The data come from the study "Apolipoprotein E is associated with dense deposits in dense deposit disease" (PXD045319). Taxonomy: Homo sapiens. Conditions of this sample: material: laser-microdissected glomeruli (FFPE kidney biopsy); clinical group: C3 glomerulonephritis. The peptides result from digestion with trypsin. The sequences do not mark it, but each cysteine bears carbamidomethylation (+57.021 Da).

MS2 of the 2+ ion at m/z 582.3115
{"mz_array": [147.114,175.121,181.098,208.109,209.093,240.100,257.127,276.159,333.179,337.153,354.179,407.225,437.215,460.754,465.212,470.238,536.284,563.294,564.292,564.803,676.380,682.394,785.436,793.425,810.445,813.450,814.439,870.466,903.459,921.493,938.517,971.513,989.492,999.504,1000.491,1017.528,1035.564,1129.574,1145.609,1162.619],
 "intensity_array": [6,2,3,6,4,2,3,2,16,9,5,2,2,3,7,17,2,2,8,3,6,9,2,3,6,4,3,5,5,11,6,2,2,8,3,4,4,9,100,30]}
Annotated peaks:
y1: 147.114
y2: 276.159
y3: 333.179
y4: 470.238
y6: 682.394
y7: 810.445
y8: 938.517
y9: 1035.564
b3: 354.179
b9: 1017.528
y7-NH3: 793.425
y8-NH3: 921.493
y8-H2O++: 460.754
b2-H2O: 208.109
b2-NH3: 209.093
b3-NH3: 337.153
b4-NH3: 465.212
b5-H2O: 563.294
b5-NH3: 564.292
b6-H2O: 676.380
b7-H2O: 813.450
b7-NH3: 814.439
b7-H2O++: 407.225
b8-H2O: 870.466
b9-H2O: 999.504
b9-NH3: 1000.491
int QQ: 257.127
int IHGE: 437.215
Ranking: {"QPQQVIHGEK": "99%"}
PTMs: none | Formula: C50H82N16O16 | Precursor mass error: -0.9 ppm | Intensity explained: 50% | Bonds covered: 8 of 9